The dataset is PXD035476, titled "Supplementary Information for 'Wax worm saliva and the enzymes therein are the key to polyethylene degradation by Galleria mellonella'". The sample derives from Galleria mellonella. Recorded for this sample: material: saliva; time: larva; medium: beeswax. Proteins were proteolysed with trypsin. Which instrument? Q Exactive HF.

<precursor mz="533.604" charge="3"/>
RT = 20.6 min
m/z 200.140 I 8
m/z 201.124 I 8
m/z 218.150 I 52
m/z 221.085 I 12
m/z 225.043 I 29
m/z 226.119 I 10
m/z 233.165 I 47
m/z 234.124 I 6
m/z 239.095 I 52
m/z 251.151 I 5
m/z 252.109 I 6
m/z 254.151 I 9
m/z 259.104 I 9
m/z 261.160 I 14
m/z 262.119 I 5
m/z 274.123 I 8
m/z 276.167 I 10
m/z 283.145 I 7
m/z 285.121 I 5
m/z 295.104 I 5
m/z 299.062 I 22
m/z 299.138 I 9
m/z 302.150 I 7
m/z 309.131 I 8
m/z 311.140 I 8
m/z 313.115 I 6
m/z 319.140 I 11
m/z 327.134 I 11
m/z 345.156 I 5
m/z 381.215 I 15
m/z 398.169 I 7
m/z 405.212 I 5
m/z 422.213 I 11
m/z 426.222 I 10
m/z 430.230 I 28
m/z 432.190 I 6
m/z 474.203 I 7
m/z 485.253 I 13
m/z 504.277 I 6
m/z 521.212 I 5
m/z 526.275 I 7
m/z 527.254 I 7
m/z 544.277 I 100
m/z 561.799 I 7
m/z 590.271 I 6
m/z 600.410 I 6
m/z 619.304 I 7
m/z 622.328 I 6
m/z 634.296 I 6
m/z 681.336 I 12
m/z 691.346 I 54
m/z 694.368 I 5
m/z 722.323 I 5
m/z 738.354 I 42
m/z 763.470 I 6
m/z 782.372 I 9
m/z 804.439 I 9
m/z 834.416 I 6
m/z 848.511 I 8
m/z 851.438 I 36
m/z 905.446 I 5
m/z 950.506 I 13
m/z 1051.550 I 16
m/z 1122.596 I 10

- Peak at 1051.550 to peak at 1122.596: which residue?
  The spacing of 71.046 matches alanine (A), whose residue mass is 71.037.

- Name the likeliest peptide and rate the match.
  {"ASGNFATVIGHNPDAK": "almost certain"}

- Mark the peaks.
  * 200.14 = y(2)-H2O
* 201.12 = y(2)-NH3
* 218.15 = y(2)
* 234.12 = int. NF-CO
* 252.11 = int. HN
* 259.10 = int. SGN
* 262.12 = int. NF
* 309.13 = int. GHN
* 313.12 = b(4)-NH3
* 319.14 = int. GNF
* 398.17 = int. NPDA
* 422.21 = int. IGHN
* 426.22 = y(8)(2+)
* 430.23 = y(4)
* 544.28 = y(5)
* 561.80 = y(11)(2+)
* 681.34 = y(6)
* 738.35 = y(7)
* 834.42 = y(8)-NH3
* 851.44 = y(8)
* 950.51 = y(9)
* 1051.55 = y(10)
* 1122.60 = y(11)

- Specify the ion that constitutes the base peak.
  m/z 544.277 is y(5): the last 5 residues (NPDAK), charge 1+.

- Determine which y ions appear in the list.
  y2, y4, y5, y6, y7, y8, y9, y10 and y11.